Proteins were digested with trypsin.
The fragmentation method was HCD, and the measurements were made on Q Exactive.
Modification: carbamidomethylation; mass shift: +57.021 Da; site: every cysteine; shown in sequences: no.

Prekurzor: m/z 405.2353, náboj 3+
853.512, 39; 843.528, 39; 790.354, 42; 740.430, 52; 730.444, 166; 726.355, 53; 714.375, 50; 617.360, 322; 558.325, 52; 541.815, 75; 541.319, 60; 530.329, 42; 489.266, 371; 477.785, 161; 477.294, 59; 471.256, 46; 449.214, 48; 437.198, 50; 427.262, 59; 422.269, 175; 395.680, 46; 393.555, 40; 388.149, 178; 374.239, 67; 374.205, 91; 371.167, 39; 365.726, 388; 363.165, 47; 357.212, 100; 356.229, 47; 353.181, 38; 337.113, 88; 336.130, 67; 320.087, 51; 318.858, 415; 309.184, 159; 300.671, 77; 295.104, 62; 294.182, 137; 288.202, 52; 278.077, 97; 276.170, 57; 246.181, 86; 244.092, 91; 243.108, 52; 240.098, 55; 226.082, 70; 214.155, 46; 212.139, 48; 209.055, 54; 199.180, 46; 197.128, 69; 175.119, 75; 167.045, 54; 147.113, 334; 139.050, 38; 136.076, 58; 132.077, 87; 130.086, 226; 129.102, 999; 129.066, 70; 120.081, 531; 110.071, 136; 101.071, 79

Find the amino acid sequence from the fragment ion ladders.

With m/z 405.2353 and charge 3+, the precursor has a neutral mass of 1212.684 Da.

y series from the C-terminal end, starting value H2O + H+ (19.018):
y1 147.113: +128.095 = K
y2 246.181: +99.068 = V
y3 374.239: +128.058 = Q
y4 489.266: +115.027 = D
y5 617.360: +128.094 = K
y6 730.444: +113.084 = L/I
y7 843.528: +113.084 = L/I
The gap from the last y ion to the whole peptide (MH+) is 370.16, which corresponds to an open gap

In the b series, reading runs from the N-terminus and begins at a proton (1.007):
b2 243.108: +242.101 = a gap consistent with N + Q
b3 371.167: +128.059 = Q

From these steps alone: [242.101 Da]QLLKDQVK. I and L are not distinguished.

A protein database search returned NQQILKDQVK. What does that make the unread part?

242.101 Da is NQ, whose residues add up to 242.102.
The peptide's calculated mass is 1212.683 Da.

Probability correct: 99%
What each peak is: 101.07 (immonium Q), 129.10 (y1-18), 130.09 (y1-17), 147.11 (y1), 226.08 (b2-17), 243.11 (b2), 244.09 (DQ internal), 246.18 (y2), 300.67 (y5-17(2+)), 309.18 (y5(2+)), 356.23 (y3-18), 357.21 (y3-17), 365.73 (y6(2+)), 371.17 (b3), 374.24 (y3), 422.27 (y7(2+)), 471.26 (y4-18), 477.29 (y8-18(2+)), 477.79 (y8-17(2+)), 489.27 (y4), 541.32 (y9-18(2+)), 541.82 (y9-17(2+)), 617.36 (y5), 730.44 (y6), 843.53 (y7)